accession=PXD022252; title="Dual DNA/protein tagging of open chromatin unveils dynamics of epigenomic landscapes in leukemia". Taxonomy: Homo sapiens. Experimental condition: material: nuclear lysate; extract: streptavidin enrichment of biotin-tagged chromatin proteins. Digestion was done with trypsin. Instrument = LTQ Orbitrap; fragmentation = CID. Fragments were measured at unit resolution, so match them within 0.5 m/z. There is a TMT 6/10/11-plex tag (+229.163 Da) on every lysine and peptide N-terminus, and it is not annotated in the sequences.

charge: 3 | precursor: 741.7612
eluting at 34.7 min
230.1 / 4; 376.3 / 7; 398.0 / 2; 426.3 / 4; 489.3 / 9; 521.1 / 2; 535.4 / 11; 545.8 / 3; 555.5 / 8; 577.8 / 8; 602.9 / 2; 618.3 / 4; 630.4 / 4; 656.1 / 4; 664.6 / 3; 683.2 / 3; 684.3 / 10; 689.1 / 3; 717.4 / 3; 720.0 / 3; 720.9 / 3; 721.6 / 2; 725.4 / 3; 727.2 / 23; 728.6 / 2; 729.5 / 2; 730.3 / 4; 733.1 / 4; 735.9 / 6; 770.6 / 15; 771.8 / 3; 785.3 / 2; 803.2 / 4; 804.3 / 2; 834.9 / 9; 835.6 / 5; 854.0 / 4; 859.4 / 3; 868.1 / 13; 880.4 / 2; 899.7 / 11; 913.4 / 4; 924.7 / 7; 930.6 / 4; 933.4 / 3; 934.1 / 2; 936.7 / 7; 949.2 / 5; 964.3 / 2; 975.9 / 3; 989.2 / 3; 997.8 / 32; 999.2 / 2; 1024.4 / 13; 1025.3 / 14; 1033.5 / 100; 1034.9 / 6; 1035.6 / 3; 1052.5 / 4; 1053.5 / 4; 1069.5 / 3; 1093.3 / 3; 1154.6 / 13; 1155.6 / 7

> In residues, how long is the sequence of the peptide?
It contains 15 residues.

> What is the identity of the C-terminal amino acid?
Residue: lysine (K).

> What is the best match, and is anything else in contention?
1) PVEETQRPPTLQEIK	0.99

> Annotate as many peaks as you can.
y1 376.3, b2 426.3, y2 489.3, b7++ 535.4, b3 555.5, y8++ 577.8, y3 618.3, b4 684.3, y10++ 720.0, y11++ 770.6, b5 785.3, y12++ 834.9, b13++ 868.1, y13++ 899.7, b6 913.4, y14++ 949.2, b7-NH3 1052.5, b7 1069.5, y8 1154.6, y8 iso1 1155.6

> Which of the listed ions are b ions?
b2, b3, b4, b5, b6, b7 and b13.

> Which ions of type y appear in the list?
y1, y2, y3, y8, y10, y11, y12, y13 and y14.

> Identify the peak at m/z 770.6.
The m/z 770.6 peak is y11++, meaning the last 11 residues (TQRPPTLQEIK), charge 2+.